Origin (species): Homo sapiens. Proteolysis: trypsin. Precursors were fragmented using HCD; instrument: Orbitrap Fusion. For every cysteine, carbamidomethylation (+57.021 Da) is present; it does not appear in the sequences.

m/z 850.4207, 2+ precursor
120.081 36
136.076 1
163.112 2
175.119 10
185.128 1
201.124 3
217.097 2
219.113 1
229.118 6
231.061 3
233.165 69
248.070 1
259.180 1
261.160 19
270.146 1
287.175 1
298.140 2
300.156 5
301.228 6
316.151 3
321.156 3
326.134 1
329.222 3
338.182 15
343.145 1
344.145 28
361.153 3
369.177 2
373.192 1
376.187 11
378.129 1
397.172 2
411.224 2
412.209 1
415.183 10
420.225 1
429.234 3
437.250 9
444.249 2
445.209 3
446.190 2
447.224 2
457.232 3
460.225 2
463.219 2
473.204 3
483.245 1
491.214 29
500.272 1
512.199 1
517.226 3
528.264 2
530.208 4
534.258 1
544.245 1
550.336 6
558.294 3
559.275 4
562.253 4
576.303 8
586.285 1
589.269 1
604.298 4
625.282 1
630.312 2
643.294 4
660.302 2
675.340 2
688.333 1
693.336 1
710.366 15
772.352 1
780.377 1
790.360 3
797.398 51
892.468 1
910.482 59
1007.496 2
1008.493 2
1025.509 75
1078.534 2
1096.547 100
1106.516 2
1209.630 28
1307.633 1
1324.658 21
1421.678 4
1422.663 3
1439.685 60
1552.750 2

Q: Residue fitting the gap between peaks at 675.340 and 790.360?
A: Subtraction gives 115.020, which matches the residue mass of aspartate (D) (115.027).

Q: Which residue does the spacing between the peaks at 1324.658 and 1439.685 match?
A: Between the peaks lies a gap of 115.027, matching aspartate (D), for which the residue mass is 115.027.

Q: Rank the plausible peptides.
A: FIDDLADLSCLVYR, probability 99%

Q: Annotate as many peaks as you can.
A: [(175.119, "y1 +R"), (338.182, "y2 +Y"), (437.250, "y3 +V"), (550.336, "y4 +L"), (710.366, "y5 +C"), (797.398, "y6 +S"), (910.482, "y7 +L"), (1025.509, "y8 +D"), (1096.547, "y9 +A"), (1209.630, "y10 +L"), (1324.658, "y11 +D"), (1439.685, "y12 +D"), (261.160, "b2 +FI"), (376.187, "b3 +D"), (491.214, "b4 +D"), (604.298, "b5 +L"), (675.340, "b6 +A"), (790.360, "b7 +D"), (321.156, "y2-NH3"), (420.225, "y3-NH3"), (693.336, "y5-NH3"), (780.377, "y6-NH3"), (892.468, "y7-H2O"), (1007.496, "y8-H2O"), (1078.534, "y9-H2O"), (1307.633, "y11-NH3"), (1421.678, "y12-H2O"), (1422.663, "y12-NH3"), (473.204, "b4-H2O"), (586.285, "b5-H2O"), (772.352, "b7-H2O"), (233.165, "a2"), (463.219, "a4"), (576.303, "a5"), (185.128, "internal-LA"), (201.124, "internal-LS"), (229.118, "internal-ID"), (231.061, "internal-DD"), (248.070, "internal-SC"), (298.140, "internal-DLS-H2O"), (300.156, "internal-DLA"), (316.151, "internal-DLS"), (343.145, "internal-LSC-H2O"), (344.145, "internal-IDD"), (361.153, "internal-LSC"), (373.192, "internal-CLV"), (415.183, "internal-DDLA"), (457.232, "internal-IDDL"), (460.225, "internal-SCLV"), (120.081, "immonium F"), (136.076, "immonium Y")]

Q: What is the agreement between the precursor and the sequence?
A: Theory gives m/z 850.4216; the error is then -1.1 ppm.